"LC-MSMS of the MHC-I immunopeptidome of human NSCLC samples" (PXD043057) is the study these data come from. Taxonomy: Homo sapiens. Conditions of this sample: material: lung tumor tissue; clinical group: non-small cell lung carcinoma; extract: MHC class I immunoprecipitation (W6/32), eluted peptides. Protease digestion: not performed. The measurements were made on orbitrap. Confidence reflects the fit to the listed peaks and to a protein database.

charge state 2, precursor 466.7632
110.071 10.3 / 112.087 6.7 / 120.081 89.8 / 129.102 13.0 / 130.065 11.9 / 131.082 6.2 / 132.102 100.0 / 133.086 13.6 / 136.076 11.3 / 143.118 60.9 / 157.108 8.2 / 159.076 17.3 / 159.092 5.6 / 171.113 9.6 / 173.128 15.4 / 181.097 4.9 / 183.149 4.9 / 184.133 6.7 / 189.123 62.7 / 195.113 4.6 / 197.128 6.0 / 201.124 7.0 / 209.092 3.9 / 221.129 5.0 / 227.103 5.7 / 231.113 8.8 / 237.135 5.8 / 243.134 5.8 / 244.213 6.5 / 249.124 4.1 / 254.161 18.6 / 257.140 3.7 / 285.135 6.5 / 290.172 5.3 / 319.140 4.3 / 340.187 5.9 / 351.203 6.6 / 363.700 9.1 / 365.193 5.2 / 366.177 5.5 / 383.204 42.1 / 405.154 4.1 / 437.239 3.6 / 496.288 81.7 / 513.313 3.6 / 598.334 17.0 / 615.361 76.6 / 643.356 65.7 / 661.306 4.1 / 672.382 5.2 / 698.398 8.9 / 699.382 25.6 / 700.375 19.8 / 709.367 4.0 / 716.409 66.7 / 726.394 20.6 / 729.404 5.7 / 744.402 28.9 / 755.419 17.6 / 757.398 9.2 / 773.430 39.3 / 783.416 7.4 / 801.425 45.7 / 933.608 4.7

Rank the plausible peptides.
RPELFTGL
Estimated confidence: very high, 99%

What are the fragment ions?
132.102 y1, 189.123 y2, 290.172 y3, 437.239 y4, 254.161 b2, 383.204 b3, 496.288 b4, 643.356 b5, 744.402 b6, 801.425 b7, 171.113 y2-H2O, 237.135 b2-NH3, 365.193 b3-H2O, 366.177 b3-NH3, 726.394 b6-H2O, 363.700 b6-H2O++, 783.416 b7-H2O, 615.361 a5, 716.409 a6, 773.430 a7, 131.082 internal-TG-CO, 159.076 internal-TG, 209.092 internal-PE-H2O, 221.129 internal-FT-CO, 227.103 internal-PE, 231.113 internal-FT-H2O, 243.134 internal-EL, 249.124 internal-FT, 340.187 internal-PEL, 112.087 imm R-NH3, 120.081 imm F

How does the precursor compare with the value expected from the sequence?
Since the calculated m/z is 466.7636, the error works out to -0.9 ppm.

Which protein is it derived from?
Spastin (SPAST, Q9UBP0), residues 364 to 371.

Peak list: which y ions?
y1, y2, y3 and y4.